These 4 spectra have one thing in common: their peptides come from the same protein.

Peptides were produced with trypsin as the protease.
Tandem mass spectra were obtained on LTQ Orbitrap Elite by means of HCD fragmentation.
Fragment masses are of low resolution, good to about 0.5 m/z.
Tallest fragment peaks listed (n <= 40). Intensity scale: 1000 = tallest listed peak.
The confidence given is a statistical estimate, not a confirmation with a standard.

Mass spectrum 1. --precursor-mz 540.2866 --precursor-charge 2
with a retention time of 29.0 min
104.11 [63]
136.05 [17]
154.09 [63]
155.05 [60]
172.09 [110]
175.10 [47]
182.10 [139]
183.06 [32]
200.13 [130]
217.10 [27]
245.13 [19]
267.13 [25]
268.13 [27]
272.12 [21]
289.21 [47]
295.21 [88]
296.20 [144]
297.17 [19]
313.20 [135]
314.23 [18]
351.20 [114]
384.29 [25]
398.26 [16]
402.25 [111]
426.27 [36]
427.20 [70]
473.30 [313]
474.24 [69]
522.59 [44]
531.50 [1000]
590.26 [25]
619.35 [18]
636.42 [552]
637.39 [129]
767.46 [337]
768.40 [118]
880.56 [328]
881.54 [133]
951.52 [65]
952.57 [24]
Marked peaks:
y1 +R: 175.10
y2 +N: 289.21
y3 +L: 402.25
y4 +A: 473.30
y5 +Y: 636.42
y6 +M: 767.46
y7 +L: 880.56
y8 +A: 951.52
b2 +QA: 200.13
b3 +L: 313.20
y2-NH3: 272.12
y5-NH3: 619.35
b2-H2O: 182.10
b3-H2O: 295.21
b3-NH3: 296.20
b4-H2O: 426.27
b4-NH3: 427.20
b5-NH3: 590.26
a2: 172.09
precursor-H2O^2+: 531.50
M immonium: 104.11
Y immonium: 136.05
y4 iso1: 474.24
y5 iso1: 637.39
y6 iso1: 768.40
y7 iso1: 881.54
y8 iso1: 952.57
Proposed peptide: QALMYALNR
Posterior probability: 99%

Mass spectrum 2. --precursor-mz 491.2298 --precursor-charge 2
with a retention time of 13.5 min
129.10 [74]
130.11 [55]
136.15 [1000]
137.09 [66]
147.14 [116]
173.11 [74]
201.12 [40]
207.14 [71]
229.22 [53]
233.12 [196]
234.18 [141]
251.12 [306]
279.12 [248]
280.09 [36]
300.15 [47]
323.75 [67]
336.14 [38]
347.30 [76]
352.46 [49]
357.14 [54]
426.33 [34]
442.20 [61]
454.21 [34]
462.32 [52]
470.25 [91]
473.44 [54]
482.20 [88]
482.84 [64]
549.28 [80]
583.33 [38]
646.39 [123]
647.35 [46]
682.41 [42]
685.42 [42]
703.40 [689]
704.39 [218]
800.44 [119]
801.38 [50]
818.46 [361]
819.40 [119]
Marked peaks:
y1 +K: 147.14
y2 +S: 234.18
y3 +I: 347.30
y4 +D: 462.32
y5 +S: 549.28
y6 +P: 646.39
y6^2+: 323.75
y7 +G: 703.40
y8 +D: 818.46
b2 +YD: 279.12
b3 +G: 336.14
y1-H2O: 129.10
y7-H2O: 685.42
y8-H2O: 800.44
a2: 251.12
precursor-H2O^2+: 482.20
y6 iso1: 647.35
y7 iso1: 704.39
y8 iso1: 819.40
Proposed peptide: YDGPSDISK
Posterior probability: 99%

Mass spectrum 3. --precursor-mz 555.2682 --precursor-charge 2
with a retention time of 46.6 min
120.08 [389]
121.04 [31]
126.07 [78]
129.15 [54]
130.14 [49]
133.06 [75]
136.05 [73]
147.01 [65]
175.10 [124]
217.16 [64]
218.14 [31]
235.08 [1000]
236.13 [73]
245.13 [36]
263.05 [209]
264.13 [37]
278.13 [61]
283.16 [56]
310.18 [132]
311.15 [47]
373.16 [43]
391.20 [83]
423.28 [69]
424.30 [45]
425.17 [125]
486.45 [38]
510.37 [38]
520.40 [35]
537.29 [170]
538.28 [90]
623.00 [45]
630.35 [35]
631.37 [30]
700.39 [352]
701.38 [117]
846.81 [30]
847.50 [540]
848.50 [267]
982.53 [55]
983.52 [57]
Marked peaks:
y1 +K: 147.01
y2 +Y: 310.18
y3 +L: 423.28
y4 +N: 537.29
y5 +Y: 700.39
y6 +F: 847.50
b2 +DF: 263.05
y1-H2O: 129.15
b2-H2O: 245.13
a2: 235.08
F immonium: 120.08
Y immonium: 136.05
y5 iso1: 701.38
y6 iso1: 848.50
Proposed peptide: DFFYNLYK
Posterior probability: 99%

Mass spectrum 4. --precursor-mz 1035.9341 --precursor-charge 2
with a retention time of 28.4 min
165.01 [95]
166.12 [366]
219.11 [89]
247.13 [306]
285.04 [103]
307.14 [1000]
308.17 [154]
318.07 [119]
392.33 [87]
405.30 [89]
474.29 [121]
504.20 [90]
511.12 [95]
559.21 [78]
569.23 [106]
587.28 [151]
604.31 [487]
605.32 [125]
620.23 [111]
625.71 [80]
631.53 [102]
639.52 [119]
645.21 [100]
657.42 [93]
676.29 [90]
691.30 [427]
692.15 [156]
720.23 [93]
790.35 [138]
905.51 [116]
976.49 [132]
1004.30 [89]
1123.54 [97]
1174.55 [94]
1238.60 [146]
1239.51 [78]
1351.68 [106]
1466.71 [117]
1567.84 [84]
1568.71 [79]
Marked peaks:
y3 +NMK: 392.33
y5 +PD: 604.31
y6 +S: 691.30
y7 +V: 790.35
y8 +D: 905.51
y9 +A: 976.49
y10 +M(ox): 1123.54
y11 +D: 1238.60
y12 +I: 1351.68
y12^2+: 676.29
y13 +D: 1466.71
y14 +T: 1567.84
b2 +VM(ox): 247.13
b3 +A: 318.07
b5 +GE: 504.20
b6 +T: 605.32
b7 +D: 720.23
a2: 219.11
b6-H2O or y5-NH3: 587.28
y6 iso1: 692.15
y11 iso1: 1239.51
y14 iso1: 1568.71
Proposed peptide: VM(ox)AGETDIDM(ox)ADVSPDNMK
Posterior probability: 99%

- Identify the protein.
  Extracellular solute-binding protein family 5 (Ccel_1768, B8I2X6, Ruminiclostridium cellulolyticum).

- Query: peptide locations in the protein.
  YDGPSDISK (164-172), VMAGETDIDMADVSPDNMK (293-311), QALMYALNR (348-356), DFFYNLYK (567-574).

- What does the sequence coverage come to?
  The coverage comes to 45 of 579 residues, or 8%.